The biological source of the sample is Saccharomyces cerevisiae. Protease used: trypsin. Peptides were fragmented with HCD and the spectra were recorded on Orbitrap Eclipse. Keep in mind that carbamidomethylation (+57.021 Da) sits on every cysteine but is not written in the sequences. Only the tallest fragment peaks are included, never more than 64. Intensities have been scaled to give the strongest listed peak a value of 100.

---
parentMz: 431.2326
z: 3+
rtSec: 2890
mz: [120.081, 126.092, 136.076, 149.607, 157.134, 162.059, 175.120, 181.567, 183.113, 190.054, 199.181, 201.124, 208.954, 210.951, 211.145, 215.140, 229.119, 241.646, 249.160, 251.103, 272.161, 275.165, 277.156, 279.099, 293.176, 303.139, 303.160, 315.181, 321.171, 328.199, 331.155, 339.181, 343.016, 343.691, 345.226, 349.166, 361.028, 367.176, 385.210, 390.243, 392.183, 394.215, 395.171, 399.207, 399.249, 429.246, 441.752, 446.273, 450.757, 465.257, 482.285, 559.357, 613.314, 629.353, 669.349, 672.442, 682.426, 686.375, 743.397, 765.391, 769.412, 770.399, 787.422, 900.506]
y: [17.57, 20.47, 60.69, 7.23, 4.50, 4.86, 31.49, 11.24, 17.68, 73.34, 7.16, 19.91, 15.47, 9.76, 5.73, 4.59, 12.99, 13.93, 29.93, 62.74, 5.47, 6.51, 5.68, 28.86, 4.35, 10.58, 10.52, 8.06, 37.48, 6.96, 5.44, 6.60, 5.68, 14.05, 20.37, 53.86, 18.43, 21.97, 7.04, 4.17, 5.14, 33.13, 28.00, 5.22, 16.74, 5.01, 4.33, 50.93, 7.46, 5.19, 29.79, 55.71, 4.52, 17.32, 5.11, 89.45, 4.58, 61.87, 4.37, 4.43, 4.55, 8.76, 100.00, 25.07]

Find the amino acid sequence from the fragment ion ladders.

With a charge of 3+, the precursor at m/z 431.2326 amounts to 1290.676 Da as a neutral molecule.

With water plus a proton (19.018) as the starting point, the y ladder from the C-terminus reads:
y1 175.120: +156.102 = R
y? 345.226: +170.106 = a gap (could be A + V, or G + L/I, in either order)
y? 482.285: +137.059 = H
y? 629.353: +147.068 = F
y? 686.375: +57.022 = G
y? 787.422: +101.047 = T
y? 900.506: +113.084 = L/I
Subtract the last y ion from the whole peptide (MH+): 391.18 = unidentified residues

Beginning at a proton (1.007), read the b ions from the N-terminus:
b2 229.119: +228.112 = a gap (could be D + L/I, or E + V, or M + P, in either order)
b3 392.183: +163.064 = Y

That gives [228.112]YLTGFH[170.106]R; these steps do not settle the rest. L stands for leucine or isoleucine, which have the same mass.

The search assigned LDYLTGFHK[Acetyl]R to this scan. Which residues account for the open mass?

Gap 228.112 -> LD (228.111)
Gap 170.106 -> K[Acetyl] (170.106)
Peptide mass: 1290.672 Da (calculated).

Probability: 0.99
Ion assignments: 175.12 (y1) | 345.23 (y2) | 482.29 (y3) | 241.65 (y3++) | 629.35 (y4) | 315.18 (y4++) | 686.38 (y5) | 343.69 (y5++) | 787.42 (y6) | 394.22 (y6++) | 900.51 (y7) | 450.76 (y7++) | 229.12 (b2) | 392.18 (b3) | 328.20 (y2-NH3) | 465.26 (y3-NH3) | 669.35 (y5-NH3) | 769.41 (y6-H2O) | 770.40 (y6-NH3) | 385.21 (y6-H2O++) | 441.75 (y7-H2O++) | 201.12 (a2) | 215.14 (internal LT) | 249.16 (internal YL-CO) | 251.10 (internal DY-CO) | 272.16 (internal LTG) | 277.16 (internal YL) | 279.10 (internal DY) | 120.08 (immonium F) | 126.09 (immonium K(ac)-NH3) | 136.08 (immonium Y)